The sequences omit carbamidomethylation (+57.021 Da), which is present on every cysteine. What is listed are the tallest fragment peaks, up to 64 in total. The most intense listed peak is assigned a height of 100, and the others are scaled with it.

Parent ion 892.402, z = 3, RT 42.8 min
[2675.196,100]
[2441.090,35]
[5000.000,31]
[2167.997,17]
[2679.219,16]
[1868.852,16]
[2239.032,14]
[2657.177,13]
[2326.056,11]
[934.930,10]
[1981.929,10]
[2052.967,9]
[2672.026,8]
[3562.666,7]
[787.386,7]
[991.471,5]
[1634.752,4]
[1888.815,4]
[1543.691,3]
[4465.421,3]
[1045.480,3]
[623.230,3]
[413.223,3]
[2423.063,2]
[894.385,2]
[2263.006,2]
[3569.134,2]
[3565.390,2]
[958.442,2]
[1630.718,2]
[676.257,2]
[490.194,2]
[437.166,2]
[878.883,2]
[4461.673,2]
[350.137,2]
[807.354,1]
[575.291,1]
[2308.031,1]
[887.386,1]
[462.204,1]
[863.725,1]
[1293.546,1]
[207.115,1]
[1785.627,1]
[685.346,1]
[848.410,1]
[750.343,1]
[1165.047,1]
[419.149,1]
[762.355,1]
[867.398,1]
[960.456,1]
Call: AFDSSDALSFHDHLSSGNPNYHTR
Estimated confidence: high
Modified residues: none
Explained intensity: 56%
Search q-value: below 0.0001
Neutral mass: 2674.184 Da
Order not fixed by the main ion series: A1-S5, H11-D12, H13-L14, G17-N18, P19-Y21, H22-R24
Marked peaks: 207.115 [y3++], 350.137 [internal FDS], 413.223 [y3], 437.166 [internal FDSS], 490.194 [b5-H2O], 623.230 [b6], 676.257 [b7-H2O], 787.386 [y6], 807.354 [b8], 878.883 [b17-H2O++], 894.385 [b9], 934.930 [y16++], 958.442 [y8], 991.471 [y17++], 1045.480 [y9], 1293.546 [b12], 1543.691 [b14], 1630.718 [b15], 1634.752 [y14], 1868.852 [y16], 1888.815 [b18], 1981.929 [y17], 2052.967 [y18], 2167.997 [y19], 2263.006 [b21], 2675.196 [parent]

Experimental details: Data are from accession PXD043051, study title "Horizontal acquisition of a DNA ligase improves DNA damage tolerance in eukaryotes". The sample comes from Adineta vaga. The sample: material: whole animal soluble protein extract. The peptides result from digestion with trypsin. MS/MS acquired on timsTOF Pro.